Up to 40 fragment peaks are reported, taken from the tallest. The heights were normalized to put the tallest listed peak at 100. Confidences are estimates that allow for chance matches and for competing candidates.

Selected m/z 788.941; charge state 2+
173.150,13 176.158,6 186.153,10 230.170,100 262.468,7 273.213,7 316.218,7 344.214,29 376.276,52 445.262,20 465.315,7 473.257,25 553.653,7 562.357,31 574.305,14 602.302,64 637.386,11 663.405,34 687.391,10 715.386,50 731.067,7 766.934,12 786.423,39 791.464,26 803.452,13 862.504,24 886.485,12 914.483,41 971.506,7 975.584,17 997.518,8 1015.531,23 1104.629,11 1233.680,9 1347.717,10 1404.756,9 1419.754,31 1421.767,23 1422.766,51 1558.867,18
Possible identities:
  [+229.1629]-NEELAQTWK[+229.1629] (high, 99%)
Mods: a TMT 6/10/11-plex tag on the N-terminus and a TMT 6/10/11-plex tag on K9; Chemical formula: C65[13C]8H115N15[15N]2O21; Calculated monoisotopic mass: 1575.8663 Da; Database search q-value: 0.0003; Precursor neutral mass: 1575.867 Da; Order not fixed by the main ion series: none
Peak annotations:
230.170 whole tag
316.218 a1
344.214 b1
376.276 y1
445.262 a2
473.257 b2
562.357 y2
574.305 a3
602.302 b3
663.405 y3
687.391 a4
715.386 b4
786.423 b5
791.464 y4
862.504 y5
886.485 a6
914.483 b6
975.584 y6
997.518 b7-H2O
1015.531 b7
1104.629 y7
1233.680 y8

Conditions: The material is from Canis lupus familiaris. Conditions of this sample: strain: MDCK-II. The peptides result from digestion with trypsin. Data were collected on Orbitrap Fusion Lumos.